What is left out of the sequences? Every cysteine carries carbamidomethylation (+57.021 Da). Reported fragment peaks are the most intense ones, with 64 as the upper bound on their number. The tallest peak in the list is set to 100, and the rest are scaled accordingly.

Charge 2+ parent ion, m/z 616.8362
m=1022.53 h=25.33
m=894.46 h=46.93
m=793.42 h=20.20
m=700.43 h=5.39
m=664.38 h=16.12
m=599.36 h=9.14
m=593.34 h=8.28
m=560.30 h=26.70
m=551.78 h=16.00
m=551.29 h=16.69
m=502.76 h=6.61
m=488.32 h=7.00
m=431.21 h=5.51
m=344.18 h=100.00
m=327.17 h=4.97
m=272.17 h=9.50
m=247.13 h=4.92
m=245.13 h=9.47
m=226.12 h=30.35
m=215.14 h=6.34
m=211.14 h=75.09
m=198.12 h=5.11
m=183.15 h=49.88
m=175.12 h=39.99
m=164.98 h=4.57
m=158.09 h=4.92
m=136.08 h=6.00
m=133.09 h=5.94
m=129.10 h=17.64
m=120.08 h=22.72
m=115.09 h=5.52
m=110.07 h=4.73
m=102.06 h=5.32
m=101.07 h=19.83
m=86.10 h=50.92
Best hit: LPQTEAGLTFR, confident
Molecular formula: C55H89N15O17; Monoisotopic mass: 1231.6561 Da; Explained intensity: 69%; Protein match: Surface-adhesin protein E-like domain-containing protein (CCNA_02160, A0A0H3C957)
Explained peaks:
86.10  imm L/I
101.07  imm Q
102.06  imm E
120.08  imm F
158.09  y(1)-NH3
175.12  y(1)
183.15  a(2)
198.12  internal PQ-CO
211.14  b(2)
215.14  internal LT
226.12  internal PQ
327.17  internal PQT
502.76  y(9)-H2O++
551.78  y(10)-NH3++
560.30  y(10)++
593.34  y(5)
664.38  y(6)
793.42  y(7)
894.46  y(8)
1022.53  y(9)

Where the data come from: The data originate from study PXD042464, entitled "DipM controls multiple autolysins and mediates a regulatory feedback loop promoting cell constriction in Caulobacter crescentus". Biological source: Caulobacter vibrioides. Experimental condition: strain: NA1000 derivative; material: cells; extract: anti-FLAG co-immunoprecipitation after formaldehyde crosslinking. Digested with trypsin. The peptide ions were fragmented by HCD; the mass spectrometer was Q Exactive Plus.